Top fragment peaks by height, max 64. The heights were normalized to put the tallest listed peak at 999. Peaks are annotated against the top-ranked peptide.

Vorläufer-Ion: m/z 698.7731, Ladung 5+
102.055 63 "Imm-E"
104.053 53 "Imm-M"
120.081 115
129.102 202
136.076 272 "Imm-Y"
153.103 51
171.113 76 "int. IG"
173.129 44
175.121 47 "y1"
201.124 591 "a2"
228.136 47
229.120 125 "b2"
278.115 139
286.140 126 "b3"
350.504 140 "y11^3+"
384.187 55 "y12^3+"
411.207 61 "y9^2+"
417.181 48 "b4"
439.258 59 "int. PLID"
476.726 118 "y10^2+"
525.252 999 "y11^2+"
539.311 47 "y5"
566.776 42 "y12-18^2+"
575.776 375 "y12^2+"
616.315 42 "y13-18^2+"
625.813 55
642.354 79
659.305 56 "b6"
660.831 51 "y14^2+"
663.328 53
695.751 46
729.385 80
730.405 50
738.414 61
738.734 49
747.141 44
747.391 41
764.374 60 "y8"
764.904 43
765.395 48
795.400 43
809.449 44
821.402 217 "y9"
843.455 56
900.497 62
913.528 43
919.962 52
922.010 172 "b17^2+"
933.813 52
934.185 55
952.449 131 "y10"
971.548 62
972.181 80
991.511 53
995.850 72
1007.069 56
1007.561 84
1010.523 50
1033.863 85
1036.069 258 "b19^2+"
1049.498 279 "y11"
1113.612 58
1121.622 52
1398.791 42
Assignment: DIGMLELAEKAGIKYPLIDVAVTPMGN(-17.03)GAGHAVR, doubtful, 35%

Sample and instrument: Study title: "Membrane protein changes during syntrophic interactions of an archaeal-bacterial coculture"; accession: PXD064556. Species listed for the study: Nitratidesulfovibrio vulgaris str. Hildenborough and Methanococcus maripaludis S2. Experimental condition: treatment: monoculture; material: whole cells; medium: CCMA medium, anaerobic, 37 °C; time: stationary phase. For digestion, trypsin was used. Acquisition: HCD on Orbitrap Exploris 480.